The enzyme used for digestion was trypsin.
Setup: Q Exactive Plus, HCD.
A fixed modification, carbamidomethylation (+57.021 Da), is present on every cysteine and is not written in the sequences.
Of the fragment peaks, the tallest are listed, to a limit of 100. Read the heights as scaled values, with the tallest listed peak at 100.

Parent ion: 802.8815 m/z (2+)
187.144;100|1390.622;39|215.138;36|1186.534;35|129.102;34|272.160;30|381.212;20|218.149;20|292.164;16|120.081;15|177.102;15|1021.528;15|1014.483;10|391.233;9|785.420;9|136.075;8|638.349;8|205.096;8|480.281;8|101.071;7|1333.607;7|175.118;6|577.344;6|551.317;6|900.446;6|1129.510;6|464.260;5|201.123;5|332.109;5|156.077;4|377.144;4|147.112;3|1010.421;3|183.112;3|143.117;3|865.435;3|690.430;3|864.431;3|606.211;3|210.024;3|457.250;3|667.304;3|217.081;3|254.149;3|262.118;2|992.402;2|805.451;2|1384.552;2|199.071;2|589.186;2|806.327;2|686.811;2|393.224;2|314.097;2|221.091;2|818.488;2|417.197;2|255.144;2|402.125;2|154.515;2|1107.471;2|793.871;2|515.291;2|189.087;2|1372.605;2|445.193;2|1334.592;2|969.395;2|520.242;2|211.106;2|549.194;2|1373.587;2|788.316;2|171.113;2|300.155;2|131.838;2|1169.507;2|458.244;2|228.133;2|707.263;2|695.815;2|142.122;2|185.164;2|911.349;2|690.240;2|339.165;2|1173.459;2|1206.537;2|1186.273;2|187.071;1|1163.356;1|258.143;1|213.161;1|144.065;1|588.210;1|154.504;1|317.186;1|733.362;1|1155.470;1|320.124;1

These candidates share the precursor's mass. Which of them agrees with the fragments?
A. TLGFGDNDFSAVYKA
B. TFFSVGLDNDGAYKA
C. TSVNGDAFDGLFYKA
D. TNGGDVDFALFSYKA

TLGFGDNDFSAVYKA, candidate A.

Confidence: 99%
Fragment annotation: 187.14 is a2; 1390.62 is y13; 215.14 is b2; 1186.53 is y11; 272.16 is b3; 381.21 is y3; 218.15 is y2; 292.16 is int YK; 120.08 is imm F; 177.10 is int GF-CO; 1014.48 is y9; 391.23 is int VYK; 785.42 is y7; 136.08 is imm Y; 638.35 is y6; 205.10 is int GF; 480.28 is y4; 1333.61 is y12; 551.32 is y5; 900.45 is y8; 1129.51 is y10; 201.12 is y2-NH3; 377.14 is int NDF; 143.12 is int LG-CO; 667.30 is y12^2; 254.15 is b3-H2O; 262.12 is int GFG; 686.81 is y13-H2O^2; 402.13 is int GDND; 1107.47 is b11-H2O; 793.87 is prec-H2O^2; 1372.61 is y13-H2O; 1373.59 is y13-NH3; 171.11 is int LG; 1169.51 is y11-NH3; 695.82 is y13^2; 1206.54 is b12-H2O; 258.14 is int SAV; 320.12 is int FGD